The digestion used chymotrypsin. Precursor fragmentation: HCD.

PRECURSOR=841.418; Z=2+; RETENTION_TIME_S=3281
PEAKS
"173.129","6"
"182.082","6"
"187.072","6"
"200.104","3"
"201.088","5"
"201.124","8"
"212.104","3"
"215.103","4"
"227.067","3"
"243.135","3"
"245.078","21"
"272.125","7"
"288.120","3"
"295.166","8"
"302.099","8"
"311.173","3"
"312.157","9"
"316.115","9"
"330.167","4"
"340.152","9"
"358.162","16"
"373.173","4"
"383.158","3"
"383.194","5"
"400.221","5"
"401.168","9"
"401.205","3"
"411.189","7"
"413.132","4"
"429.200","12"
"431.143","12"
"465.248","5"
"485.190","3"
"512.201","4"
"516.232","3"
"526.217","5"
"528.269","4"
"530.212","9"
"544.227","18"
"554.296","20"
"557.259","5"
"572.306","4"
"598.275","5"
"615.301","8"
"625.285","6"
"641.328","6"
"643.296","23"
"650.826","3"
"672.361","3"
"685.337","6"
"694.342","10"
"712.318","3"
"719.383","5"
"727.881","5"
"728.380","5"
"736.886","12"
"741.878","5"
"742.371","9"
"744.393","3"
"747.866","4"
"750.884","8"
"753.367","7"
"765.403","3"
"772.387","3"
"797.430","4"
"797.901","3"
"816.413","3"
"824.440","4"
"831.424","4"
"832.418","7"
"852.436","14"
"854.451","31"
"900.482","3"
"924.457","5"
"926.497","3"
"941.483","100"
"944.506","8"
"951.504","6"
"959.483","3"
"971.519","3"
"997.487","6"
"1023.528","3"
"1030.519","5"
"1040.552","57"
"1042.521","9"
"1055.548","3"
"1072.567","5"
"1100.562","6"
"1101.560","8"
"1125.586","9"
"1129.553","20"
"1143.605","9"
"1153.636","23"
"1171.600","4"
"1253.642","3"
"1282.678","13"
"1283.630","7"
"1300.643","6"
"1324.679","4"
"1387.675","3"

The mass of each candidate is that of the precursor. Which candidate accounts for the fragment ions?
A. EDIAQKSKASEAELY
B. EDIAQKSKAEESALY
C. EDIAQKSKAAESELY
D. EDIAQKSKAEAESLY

Option D. Counting the matched b and y ions gives 17 for A, 19 for B, 18 for C and 21 for D.

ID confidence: 99%
Fragment annotation:
182.082 → y(1)+
295.166 → y(2)+
997.487 → y(9)+
1125.586 → y(10)+
1253.642 → y(11)+
1324.679 → y(12)+
719.383 → y(13)++
245.078 → b(2)+
358.162 → b(3)+
429.200 → b(4)+
557.259 → b(5)+
772.387 → b(7)+
900.482 → b(8)+
971.519 → b(9)+
1100.562 → b(10)+
1171.600 → b(11)+
1300.643 → b(12)+
650.826 → b(12)++
1387.675 → b(13)+
694.342 → b(13)++
750.884 → b(14)++
554.296 → y(10)-H2O++
227.067 → b(2)-H2O+
340.152 → b(3)-H2O+
411.189 → b(4)-H2O+
685.337 → b(13)-H2O++
741.878 → b(14)-H2O++
742.371 → b(14)-NH3++
330.167 → a(3)+
401.205 → a(4)+
744.393 → a(7)+
1072.567 → a(10)+
1143.605 → a(11)+
832.418 → precursor-H2O++
272.125 → internal AEA
288.120 → internal AES
400.221 → internal KAEA
401.168 → internal AEAE